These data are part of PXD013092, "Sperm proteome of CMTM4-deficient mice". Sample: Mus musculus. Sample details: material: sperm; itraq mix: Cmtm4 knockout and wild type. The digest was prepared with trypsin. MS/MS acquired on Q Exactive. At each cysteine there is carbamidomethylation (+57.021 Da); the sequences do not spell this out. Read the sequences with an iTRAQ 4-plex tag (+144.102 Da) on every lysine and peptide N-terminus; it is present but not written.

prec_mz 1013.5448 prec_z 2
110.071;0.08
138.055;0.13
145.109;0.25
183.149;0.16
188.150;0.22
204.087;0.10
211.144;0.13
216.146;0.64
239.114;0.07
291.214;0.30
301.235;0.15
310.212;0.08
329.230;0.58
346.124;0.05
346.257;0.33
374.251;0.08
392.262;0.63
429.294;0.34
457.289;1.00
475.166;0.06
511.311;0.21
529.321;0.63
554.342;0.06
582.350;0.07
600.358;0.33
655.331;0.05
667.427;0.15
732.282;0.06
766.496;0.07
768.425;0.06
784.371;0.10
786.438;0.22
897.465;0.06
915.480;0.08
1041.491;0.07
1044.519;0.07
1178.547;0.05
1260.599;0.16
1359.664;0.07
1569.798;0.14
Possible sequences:
* ALQPIVSEEEWAHTK - 0.99
Mods: only the fixed ones
Elemental formula: C86[13C]6H144N22[15N]2O27
Calculated monoisotopic mass: 2025.0775 Da
Precursor error: -1.2 ppm
Intensity explained: 90%
Bonds covered: 13 of 14
Observed mass: 2025.075 Da
Order taken from the database: S7-E8
Peak assignments: 291.21: y1; 392.26: y2; 529.32: y3; 600.36: y4; 786.44: y5; 915.48: y6; 1044.52: y7; 1260.60: y9; 1359.66: y10; 1569.80: y12; 216.15: b1; 329.23: b2; 457.29: b3; 554.34: b4; 667.43: b5; 766.50: b6; 374.25: y2-H2O; 511.31: y3-H2O; 582.35: y4-H2O; 768.43: y5-H2O; 897.47: y6-H2O; 188.15: a1; 301.24: a2; 429.29: a3; 183.15: PI-CO internal; 211.14: PI internal; 239.11: HT internal; 310.21: PIV internal; 346.12: SEE internal; 475.17: SEEE internal; 655.33: PIVSEE internal; 110.07: H immonium; 145.11: tag ion